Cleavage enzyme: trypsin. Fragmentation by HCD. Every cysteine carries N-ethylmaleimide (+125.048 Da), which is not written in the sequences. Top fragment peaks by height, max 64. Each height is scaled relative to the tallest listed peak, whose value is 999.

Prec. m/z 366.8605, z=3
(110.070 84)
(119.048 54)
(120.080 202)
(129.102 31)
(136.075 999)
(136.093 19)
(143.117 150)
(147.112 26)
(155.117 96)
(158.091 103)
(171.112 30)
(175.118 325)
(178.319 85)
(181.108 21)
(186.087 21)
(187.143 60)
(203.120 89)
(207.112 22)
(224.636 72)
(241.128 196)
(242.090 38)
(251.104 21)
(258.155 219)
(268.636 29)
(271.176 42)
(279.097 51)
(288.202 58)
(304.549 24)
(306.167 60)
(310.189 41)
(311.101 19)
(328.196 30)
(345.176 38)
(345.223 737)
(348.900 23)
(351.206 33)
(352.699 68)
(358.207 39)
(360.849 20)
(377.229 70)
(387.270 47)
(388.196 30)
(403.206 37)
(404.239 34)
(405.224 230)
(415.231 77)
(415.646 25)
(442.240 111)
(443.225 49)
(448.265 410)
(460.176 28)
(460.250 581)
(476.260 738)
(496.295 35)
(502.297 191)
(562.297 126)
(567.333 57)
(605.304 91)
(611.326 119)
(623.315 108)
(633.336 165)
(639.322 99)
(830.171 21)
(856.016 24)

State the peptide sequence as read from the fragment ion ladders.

The precursor appears at m/z 366.8605 with charge 3+; its neutral mass is 1097.560 Da.

The y ladder begins at 19.018 (water plus a proton) and is read from the C-terminus:
y1 175.118: +156.100 = R
y2 288.202: +113.084 = L/I
y3 345.223: +57.021 = G
y4 460.250: +115.027 = D
y5 623.315: +163.065 = Y
The whole peptide (MH+) lies 475.25 above the last y ion, matching an unassigned stretch

For the b series, read from the N-terminus and start from a proton (1.007):
b2 258.155: +257.148 = maybe E + K, or R + T; order not shown
b3 405.224: +147.069 = F
b4 476.260: +71.036 = A
b5 639.322: +163.062 = Y

From these steps alone: [257.148]FAYDGLR. Leu and Ile weigh the same, so both are written L.

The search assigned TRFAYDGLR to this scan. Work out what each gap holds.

257.148: TR, 257.149 by calculation
The whole peptide comes to 1097.562 Da, against 1097.560 measured.

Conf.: 0.99
Fragment ions:
- Imm-F, 120.080
- Imm-Y, 136.075
- y2-NH3^2, 136.093
- internal-GL-CO, 143.117
- y1-NH3, 158.091
- internal-GL, 171.112
- y1, 175.118
- b2-NH3, 241.128
- internal-YD-CO, 251.104
- b2, 258.155
- y2-NH3, 271.176
- internal-YD, 279.097
- y2, 288.202
- y3-NH3, 328.196
- y3, 345.223
- a3, 377.229
- b3-NH3, 388.196
- b3, 405.224
- y4-H2O, 442.240
- y4-NH3, 443.225
- a4, 448.265
- y4, 460.250
- b4, 476.260
- y5-H2O, 605.304
- a5, 611.326
- y5, 623.315
- b5, 639.322